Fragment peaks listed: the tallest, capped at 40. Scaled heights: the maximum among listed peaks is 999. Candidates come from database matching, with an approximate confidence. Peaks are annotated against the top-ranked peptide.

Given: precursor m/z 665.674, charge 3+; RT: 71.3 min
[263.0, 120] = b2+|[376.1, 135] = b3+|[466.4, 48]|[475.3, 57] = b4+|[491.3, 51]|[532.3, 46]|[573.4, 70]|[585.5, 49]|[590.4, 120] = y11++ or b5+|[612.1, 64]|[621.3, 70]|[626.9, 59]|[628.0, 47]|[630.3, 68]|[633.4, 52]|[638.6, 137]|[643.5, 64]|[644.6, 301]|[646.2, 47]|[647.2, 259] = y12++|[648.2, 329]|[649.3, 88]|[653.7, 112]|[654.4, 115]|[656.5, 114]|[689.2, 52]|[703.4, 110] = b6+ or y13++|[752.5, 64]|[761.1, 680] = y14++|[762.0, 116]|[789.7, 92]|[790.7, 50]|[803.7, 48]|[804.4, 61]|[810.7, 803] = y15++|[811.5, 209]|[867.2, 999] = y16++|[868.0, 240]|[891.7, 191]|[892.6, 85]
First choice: DM[Oxidation]LVDLLAEHDVDVAVPK
ID confidence: 0.90
Other candidates: -
Modified residues: oxidation on M2; Monoisotopic mass: 1994.0030 Da; Explained intensity: 51%; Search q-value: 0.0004

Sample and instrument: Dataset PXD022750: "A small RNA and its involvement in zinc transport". The analysed material came from Haloferax volcanii. Cells lysed by sonication; cytosolic and membrane fractions separated by ultracentrifugation; 20 µg protein by 1D SDS-PAGE, 10 gel slices, in-gel trypsin digestion; C18 nano-LC (EASY-nLC II), 86 min gradient, LTQ Orbitrap Velos Pro, label-free. Sample details: strain: H66; genotype: wild type; material: cells; extract: cytosolic fraction; medium: Hv-Ca medium with uracil; time: exponential phase (OD650 0.6-0.74). Digestion: trypsin. Acquisition: CID on LTQ Orbitrap Velos. Fragment m/z values are accurate only to about 0.5.